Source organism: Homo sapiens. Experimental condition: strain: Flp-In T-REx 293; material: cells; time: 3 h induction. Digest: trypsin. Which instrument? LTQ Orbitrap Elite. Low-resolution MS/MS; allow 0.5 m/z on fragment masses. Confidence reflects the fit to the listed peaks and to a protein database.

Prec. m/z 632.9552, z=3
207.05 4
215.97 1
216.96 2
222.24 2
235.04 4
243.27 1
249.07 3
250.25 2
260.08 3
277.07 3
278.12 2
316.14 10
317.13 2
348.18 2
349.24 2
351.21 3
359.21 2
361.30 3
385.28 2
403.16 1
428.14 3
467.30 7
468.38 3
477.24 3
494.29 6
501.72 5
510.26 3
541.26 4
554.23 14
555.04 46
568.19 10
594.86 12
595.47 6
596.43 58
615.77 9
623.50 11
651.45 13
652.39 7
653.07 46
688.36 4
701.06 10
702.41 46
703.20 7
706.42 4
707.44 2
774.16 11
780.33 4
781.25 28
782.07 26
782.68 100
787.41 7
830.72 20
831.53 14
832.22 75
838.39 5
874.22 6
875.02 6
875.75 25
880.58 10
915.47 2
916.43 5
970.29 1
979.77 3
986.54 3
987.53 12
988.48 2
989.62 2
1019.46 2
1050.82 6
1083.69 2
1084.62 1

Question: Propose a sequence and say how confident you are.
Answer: FSVC[+57.0215]VLGDQQHC[+57.0215]DEAK[+4.0251], probability 0.99

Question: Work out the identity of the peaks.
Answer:
m/z 207.05: a2
m/z 222.24: y2
m/z 235.04: b2
m/z 316.14: b3-H2O
m/z 351.21: y3
m/z 494.29: b4
m/z 510.26: y8 2+
m/z 555.04: y14 3+
m/z 568.19: y9 2+ or b10 2+
m/z 596.43: y10 2+
m/z 653.07: y11 2+
m/z 688.36: b6-H2O
m/z 702.41: y12 2+
m/z 706.42: b6
m/z 707.44: b6 iso1
m/z 774.16: b13 2+
m/z 782.68: y13 2+
m/z 832.22: y14 2+
m/z 838.39: b14 2+
m/z 875.75: y15 2+
m/z 1019.46: y8

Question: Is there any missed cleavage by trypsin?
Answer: Zero missed sites.

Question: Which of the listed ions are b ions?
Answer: b2, b4, b6, b13 and b14.

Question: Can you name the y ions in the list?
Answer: y2, y3, y8, y10, y11, y12, y13, y14 and y15.

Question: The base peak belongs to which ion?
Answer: What appears at m/z 782.68 is y13 2+, namely the last 13 residues (CVLGDQQHCDEAK), charge 2+.